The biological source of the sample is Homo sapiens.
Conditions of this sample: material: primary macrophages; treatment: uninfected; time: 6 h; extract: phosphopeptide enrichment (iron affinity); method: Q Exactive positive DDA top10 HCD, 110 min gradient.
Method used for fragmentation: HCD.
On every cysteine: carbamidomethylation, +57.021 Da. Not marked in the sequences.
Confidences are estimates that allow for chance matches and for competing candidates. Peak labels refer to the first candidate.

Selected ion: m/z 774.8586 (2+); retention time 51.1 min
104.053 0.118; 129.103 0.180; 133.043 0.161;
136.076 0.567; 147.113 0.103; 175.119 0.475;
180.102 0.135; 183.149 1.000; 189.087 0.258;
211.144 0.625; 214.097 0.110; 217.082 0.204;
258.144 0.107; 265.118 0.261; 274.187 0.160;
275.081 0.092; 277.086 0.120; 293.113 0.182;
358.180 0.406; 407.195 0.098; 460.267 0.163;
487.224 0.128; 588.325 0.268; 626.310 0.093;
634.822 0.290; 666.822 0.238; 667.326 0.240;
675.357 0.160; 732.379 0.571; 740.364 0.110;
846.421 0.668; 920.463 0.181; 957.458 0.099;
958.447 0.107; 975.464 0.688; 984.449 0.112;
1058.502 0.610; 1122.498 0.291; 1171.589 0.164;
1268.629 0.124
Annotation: y1 at 175.119, y2 at 274.187, y3 at 460.267, y5 at 588.325, y6 at 675.357, y7 at 732.379, y8 at 846.421, y9 at 975.464, y10 at 1122.498, y12 2+ at 666.822, b2 at 217.082, y7-NH3 2+ at 358.180, y9-H2O at 957.458, y10-CH4SO at 1058.502, y11-CH4SO at 1171.589, y12-CH4SO 2+ at 634.822, a2 at 189.087, internal PL-CO at 183.149, internal PL at 211.144, internal M(+15.99)E at 277.086, internal EPLM(+15.99) at 487.224, immonium M at 104.053, y12 2+ M+1 at 667.326
Peptide: SEPLM(+15.99)ENGSGAWVR
Estimated probability: 99%
PTMs: oxidation on M5
Calculated monoisotopic mass: 1547.7038 Da
Matched intensity: 74%
Backbone bonds with an ion: 10 of 13
Neutral mass: 1547.703 Da